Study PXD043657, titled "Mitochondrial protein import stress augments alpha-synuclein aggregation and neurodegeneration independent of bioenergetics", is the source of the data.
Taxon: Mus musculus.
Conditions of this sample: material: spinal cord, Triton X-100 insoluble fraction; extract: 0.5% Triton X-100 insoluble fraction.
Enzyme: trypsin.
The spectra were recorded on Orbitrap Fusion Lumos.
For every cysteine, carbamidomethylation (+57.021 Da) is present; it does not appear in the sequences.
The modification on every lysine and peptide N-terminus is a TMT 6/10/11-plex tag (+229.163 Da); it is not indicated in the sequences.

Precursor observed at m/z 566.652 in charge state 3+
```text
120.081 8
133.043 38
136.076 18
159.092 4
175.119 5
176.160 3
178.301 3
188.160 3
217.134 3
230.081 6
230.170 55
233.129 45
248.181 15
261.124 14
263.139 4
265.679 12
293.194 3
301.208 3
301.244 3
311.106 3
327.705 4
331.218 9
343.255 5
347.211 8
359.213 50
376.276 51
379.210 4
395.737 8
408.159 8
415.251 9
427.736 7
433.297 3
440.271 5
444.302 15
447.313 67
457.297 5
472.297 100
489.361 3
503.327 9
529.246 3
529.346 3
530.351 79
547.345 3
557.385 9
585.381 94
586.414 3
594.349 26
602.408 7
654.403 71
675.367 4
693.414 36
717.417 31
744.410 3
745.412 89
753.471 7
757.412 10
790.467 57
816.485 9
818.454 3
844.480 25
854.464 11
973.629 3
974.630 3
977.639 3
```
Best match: EIICVPYM(ox)AK, 50%; ELICVPYM(ox)AK, 50%
Mass alone cannot separate the I and L versions.
Neutral mass: 1696.934 Da
Matched peaks (best match): 472.297 [b2], 585.381 [b3], 745.412 [b4], 530.351 [y3-CH4SO], 447.313 [y2], 790.467 [y5-CH4SO], 230.170 [whole tag], 376.276 [y1], 359.213 [b1], 233.129 [internal PY-CO], 133.043 [imm(C(cam))], 693.414 [y4-CH4SO], 717.417 [a4], 594.349 [y3], 844.480 [b5], 136.076 [imm(Y)], 444.302 [a2], 261.124 [internal PY], 854.464 [y5], 757.412 [y4], 557.385 [a3], 331.218 [a1], 816.485 [a5], 395.737 [y5-CH4SO^2+], 408.159 [internal PYM(ox)], 347.211 [y4-CH4SO^2+], 427.736 [y5^2+], 379.210 [y4^2+], 311.106 [internal YM(ox)]